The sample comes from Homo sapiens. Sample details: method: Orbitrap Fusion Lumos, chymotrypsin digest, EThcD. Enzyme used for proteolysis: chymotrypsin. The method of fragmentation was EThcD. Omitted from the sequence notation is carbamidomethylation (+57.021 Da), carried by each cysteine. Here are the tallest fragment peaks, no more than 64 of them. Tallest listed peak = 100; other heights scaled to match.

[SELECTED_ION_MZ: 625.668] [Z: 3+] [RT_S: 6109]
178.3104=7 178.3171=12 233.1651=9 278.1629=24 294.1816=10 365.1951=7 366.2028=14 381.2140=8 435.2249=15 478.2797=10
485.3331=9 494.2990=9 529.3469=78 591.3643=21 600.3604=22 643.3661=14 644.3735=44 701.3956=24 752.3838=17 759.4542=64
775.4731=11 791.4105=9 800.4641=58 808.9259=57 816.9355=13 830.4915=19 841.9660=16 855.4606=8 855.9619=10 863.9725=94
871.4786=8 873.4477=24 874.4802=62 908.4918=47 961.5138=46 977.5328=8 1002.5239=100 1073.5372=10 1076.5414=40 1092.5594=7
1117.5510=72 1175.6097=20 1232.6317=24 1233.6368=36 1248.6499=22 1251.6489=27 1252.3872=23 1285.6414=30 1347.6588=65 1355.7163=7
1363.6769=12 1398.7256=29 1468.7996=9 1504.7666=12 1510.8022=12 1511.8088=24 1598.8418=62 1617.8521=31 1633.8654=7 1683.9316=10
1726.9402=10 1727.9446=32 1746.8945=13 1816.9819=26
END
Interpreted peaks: 294.1816 is y2 +KF; 381.2140 is y3 +S; 494.2990 is y4 +L; 775.4731 is y7 +API; 977.5328 is y9 +SD; 1092.5594 is y10 +D; 1248.6499 is y12 +GV; 1363.6769 is y13 +D; 816.9355 is y15^2+ +LR; 278.1629 is z2 +KF; 365.1951 is z3 +S; 478.2797 is z4 +L; 591.3643 is z5 +I; 759.4542 is z7 +AP; 874.4802 is z8 +D; 961.5138 is z9 +S; 1076.5414 is z10 +D; 1175.6097 is z11 +V; 1232.6317 is z12 +G; 1347.6588 is z13 +D; 752.3838 is z14^2+ +R; 808.9259 is z15^2+ +L; 873.4477 is z16^2+ +E; 791.4105 is b15^2+; 855.4606 is b16^2+ +K; 529.3469 is c4; 644.3735 is c5 +D; 701.3956 is c6 +G; 800.4641 is c7 +V; 1002.5239 is c9 +DS; 1117.5510 is c10 +D; 1285.6414 is c12 +AP; 1398.7256 is c13 +I; 1511.8088 is c14 +L; 1598.8418 is c15 +S; 1726.9402 is c16 +K; 863.9725 is c16^2+; 366.2028 is z3+H; 1233.6368 is z12+H; 1504.7666 is z14+H; 1617.8521 is z15+H; 1746.8945 is z16+H; 643.3661 is c5-H; 1510.8022 is c14-H; 855.9619 is b16^2+ isotope
Putative IDs:
- LELRDGVDSDAPILSKF	99%
PTMs: none | Elemental formula: C83H135N21O28 | Calculated mass: 1873.9785 Da | Share of listed intensity explained: 81% | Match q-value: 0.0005 | Protein: Cubilin (CUBN, O60494) | Position in protein: 2280-2296 | Observed mass: 1873.982 Da | Residues whose order the peaks leave open: A11-P12